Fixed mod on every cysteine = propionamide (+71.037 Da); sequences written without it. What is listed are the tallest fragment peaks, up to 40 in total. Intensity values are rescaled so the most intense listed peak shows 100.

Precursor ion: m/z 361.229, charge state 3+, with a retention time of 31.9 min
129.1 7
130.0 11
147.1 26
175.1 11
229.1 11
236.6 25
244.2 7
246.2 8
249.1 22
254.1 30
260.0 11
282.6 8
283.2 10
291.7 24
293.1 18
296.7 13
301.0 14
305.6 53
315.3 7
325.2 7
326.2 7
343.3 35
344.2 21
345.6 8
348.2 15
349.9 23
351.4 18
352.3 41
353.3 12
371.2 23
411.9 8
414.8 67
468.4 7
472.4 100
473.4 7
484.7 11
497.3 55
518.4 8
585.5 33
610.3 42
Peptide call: RPDQIIVLK
Match probability: 0.99
Alternative assignments: none close
Theoretical neutral mass: 1080.6655 Da | Share of listed intensity explained: 59%
Annotated peaks: 147.1 is y1 | 472.4 is y4 | 236.6 is y4++ | 585.5 is y5 | 293.1 is y5++ | 414.8 is y7++ | 254.1 is b2 | 497.3 is b4 | 249.1 is b4++ | 610.3 is b5 | 305.6 is b5++ | 411.9 is b7++ | 468.4 is b8++ | 296.7 is b5-H2O++ | 473.4 is y4 iso1

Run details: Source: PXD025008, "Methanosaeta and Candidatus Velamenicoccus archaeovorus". Digest: trypsin. Fragmentation by CID; spectra measured on LTQ Orbitrap Velos. Fragments were measured at unit resolution, so match them within 0.5 m/z.